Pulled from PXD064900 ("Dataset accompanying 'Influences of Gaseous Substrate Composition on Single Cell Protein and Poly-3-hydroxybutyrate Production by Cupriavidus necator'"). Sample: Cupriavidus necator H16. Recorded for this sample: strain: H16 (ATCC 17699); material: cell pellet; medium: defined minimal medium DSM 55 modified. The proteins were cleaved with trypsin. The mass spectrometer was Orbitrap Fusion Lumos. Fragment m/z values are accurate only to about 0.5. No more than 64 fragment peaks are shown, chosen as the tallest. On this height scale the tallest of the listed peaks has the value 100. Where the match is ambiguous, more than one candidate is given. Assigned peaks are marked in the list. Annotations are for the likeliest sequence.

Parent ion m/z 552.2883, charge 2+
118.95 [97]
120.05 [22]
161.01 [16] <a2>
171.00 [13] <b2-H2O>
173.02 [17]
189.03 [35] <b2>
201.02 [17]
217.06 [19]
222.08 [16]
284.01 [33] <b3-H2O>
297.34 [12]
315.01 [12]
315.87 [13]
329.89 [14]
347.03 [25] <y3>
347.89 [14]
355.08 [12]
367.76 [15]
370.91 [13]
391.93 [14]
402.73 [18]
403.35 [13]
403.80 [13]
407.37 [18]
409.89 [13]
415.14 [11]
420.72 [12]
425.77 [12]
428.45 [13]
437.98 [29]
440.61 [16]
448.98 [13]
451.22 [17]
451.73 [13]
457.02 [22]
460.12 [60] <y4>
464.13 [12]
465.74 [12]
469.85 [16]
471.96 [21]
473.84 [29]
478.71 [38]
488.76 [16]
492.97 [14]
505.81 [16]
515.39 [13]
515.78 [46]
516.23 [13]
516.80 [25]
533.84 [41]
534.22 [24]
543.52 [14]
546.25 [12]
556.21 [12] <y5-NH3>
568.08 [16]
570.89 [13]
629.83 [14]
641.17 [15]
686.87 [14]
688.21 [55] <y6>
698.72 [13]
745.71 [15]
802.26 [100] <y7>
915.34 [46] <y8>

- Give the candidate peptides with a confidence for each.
  TSLNDLLRGD (near certain, 99%)

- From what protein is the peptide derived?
  2,3,4,5-tetrahydropyridine-2,6-dicarboxylate N-succinyltransferase (dapD, Q0KA05), residues 266 to 275.

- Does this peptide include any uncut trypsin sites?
  The missed-cleavage count is 1, with no cut after R8.

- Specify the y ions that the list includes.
  y3, y4, y6, y7 and y8.